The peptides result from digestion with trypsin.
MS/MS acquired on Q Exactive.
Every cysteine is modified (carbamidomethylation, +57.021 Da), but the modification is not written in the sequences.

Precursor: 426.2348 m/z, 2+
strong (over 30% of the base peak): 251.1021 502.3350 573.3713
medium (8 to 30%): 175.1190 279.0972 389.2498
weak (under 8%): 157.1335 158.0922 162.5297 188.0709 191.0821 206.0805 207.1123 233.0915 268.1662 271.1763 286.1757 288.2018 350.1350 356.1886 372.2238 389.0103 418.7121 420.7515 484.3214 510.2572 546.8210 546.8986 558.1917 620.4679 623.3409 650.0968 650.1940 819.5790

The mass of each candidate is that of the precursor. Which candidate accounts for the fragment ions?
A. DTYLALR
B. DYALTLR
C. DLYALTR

Chosen: B (DYALTLR).

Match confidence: 99%
Annotated peaks:
* 175.1190 = y1
* 288.2018 = y2
* 389.2498 = y3
* 502.3350 = y4
* 573.3713 = y5
* 279.0972 = b2
* 350.1350 = b3
* 158.0922 = y1-17
* 271.1763 = y2-17
* 372.2238 = y3-17
* 484.3214 = y4-18
* 251.1021 = a2
* 268.1662 = internal ALT-18
* 286.1757 = internal ALT